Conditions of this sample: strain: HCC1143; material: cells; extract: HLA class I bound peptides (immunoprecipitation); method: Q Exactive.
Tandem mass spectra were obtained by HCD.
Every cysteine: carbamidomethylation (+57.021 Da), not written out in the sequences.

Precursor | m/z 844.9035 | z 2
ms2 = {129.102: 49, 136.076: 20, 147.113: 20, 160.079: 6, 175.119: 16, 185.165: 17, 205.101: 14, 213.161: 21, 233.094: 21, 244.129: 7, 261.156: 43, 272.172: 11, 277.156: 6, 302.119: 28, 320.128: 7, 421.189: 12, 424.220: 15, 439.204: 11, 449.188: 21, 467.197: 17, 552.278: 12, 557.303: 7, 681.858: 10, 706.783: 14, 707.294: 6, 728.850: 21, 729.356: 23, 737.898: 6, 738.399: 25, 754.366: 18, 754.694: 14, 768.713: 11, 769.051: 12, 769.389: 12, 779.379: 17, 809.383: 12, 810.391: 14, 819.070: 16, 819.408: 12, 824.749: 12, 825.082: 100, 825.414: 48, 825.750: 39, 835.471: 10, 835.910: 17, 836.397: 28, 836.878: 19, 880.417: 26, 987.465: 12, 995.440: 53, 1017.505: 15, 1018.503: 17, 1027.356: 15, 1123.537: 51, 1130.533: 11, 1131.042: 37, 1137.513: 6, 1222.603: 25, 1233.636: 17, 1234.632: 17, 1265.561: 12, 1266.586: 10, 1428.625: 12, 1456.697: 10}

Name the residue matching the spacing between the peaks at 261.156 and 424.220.
Gap of 163.064 observed, consistent with residue mass 163.063 for tyrosine (Y).

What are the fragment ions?
129.102 y1-H2O | 136.076 imm(Y) | 147.113 y1 | 205.101 a2 | 233.094 b2 | 244.129 y2-NH3 | 261.156 y2 | 302.119 b3-H2O | 320.128 b3 | 424.220 y3 | 449.188 b4-H2O | 467.197 b4 | 552.278 y4 | 728.850 y12 2+ | 729.356 y12 2+ isotope | 779.379 y13 2+ | 809.383 b7 | 835.910 precursor-H2O 2+ | 836.397 precursor-NH3 2+ | 880.417 b8 | 995.440 y8 | 1123.537 y9 | 1137.513 b10 | 1222.603 y10 | 1265.561 b11 | 1428.625 b12 | 1456.697 y12

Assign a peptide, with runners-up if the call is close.
MTSFVKDAQEQYNK (99%)

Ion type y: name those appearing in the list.
y1, y2, y3, y4, y8, y9, y10, y12 and y13.

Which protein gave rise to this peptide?
Protein diaphanous homolog 1 (DIAPH1, O60610), residues 1090 to 1103.